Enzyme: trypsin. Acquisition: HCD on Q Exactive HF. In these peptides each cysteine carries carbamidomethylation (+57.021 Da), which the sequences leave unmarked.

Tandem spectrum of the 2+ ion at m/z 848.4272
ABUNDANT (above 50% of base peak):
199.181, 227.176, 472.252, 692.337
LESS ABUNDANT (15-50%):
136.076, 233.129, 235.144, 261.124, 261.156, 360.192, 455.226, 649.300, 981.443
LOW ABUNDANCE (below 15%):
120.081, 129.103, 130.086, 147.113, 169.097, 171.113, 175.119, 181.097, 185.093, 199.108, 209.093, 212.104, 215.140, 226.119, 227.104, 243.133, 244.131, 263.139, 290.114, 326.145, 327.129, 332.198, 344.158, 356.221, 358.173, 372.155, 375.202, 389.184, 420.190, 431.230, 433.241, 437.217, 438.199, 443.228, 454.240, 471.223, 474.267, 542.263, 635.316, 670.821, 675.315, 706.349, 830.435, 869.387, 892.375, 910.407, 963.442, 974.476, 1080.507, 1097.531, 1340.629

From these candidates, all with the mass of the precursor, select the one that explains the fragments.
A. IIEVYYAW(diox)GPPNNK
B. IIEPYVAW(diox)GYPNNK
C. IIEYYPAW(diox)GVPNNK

Choice B, IIEPYVAW(diox)GYPNNK. The matched b and y ions number 8 for A, 13 for B and 8 for C.

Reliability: probable
Ion assignments:
* 129.10 = y1-H2O
* 130.09 = y1-NH3
* 136.08 = imm Y
* 147.11 = y1
* 171.11 = internal-VA
* 199.11 = internal-EP-CO
* 199.18 = a2
* 209.09 = internal-EP-H2O
* 212.10 = internal-PN
* 215.14 = internal-IE-CO
* 227.10 = internal-EP
* 227.18 = b2
* 233.13 = internal-PY-CO
* 235.14 = internal-YV-CO
* 243.13 = internal-IE
* 244.13 = y2-NH3
* 261.12 = internal-PY
* 261.16 = y2
* 263.14 = internal-YV
* 290.11 = internal-AW(diox)
* 326.15 = internal-PNN
* 356.22 = b3
* 358.17 = y3-NH3
* 360.19 = internal-PYV
* 375.20 = y3
* 389.18 = internal-VAW(diox)
* 431.23 = internal-PYVA
* 454.24 = y4-H2O
* 455.23 = y4-NH3
* 472.25 = y4
* 635.32 = y5
* 649.30 = internal-PYVAW(diox)
* 670.82 = y11²⁺
* 675.32 = y6-NH3
* 692.34 = y6
* 910.41 = y7
* 981.44 = y8
* 1080.51 = y9
* 1340.63 = y11